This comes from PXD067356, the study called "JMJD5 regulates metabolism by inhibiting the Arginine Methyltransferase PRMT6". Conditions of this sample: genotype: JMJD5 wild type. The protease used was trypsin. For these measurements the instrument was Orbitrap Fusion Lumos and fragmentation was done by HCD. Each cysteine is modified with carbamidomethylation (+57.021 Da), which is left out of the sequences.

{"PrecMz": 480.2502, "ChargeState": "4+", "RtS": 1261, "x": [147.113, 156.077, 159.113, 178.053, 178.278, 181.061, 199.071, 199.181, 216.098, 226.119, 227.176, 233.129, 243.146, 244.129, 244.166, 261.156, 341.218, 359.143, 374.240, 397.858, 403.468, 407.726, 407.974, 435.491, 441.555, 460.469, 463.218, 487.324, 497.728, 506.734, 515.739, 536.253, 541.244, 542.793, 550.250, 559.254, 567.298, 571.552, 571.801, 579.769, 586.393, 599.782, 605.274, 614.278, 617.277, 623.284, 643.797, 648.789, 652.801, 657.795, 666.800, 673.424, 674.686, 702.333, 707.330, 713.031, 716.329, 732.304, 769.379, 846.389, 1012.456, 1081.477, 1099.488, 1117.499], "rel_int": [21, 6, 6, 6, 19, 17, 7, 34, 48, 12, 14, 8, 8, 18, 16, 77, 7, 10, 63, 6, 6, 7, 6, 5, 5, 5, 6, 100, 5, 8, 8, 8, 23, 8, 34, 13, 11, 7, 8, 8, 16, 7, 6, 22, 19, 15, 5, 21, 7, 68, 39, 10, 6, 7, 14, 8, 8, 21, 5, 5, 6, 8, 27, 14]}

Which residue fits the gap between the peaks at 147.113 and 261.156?
The two peaks differ by 114.043; this matches asparagine (N), residue mass 114.043.

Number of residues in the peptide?
It has 17 residues.

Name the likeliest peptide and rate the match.
1. SQPYHRSQSSSSVLINK - almost certain, 99%

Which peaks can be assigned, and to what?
{"147.113": "y1", "199.071": "b2-NH3", "199.181": "int. LI-CO", "216.098": "b2", "226.119": "int. QP", "227.176": "int. LI", "243.146": "y2-H2O", "244.129": "y2-NH3", "244.166": "y4++", "261.156": "y2", "341.218": "int. LIN", "374.240": "y3", "487.324": "y4", "536.253": "b9++", "579.769": "b10++", "586.393": "y5", "614.278": "b11-H2O++", "623.284": "b11++", "657.795": "b12-H2O++", "666.800": "b12++", "673.424": "y6", "707.330": "b13-H2O++", "716.329": "b13++", "769.379": "b6"}

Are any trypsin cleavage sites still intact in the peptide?
1, C-terminal to R6.

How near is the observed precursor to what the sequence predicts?
Compared with the calculated m/z (480.2499), the error amounts to +0.7 ppm.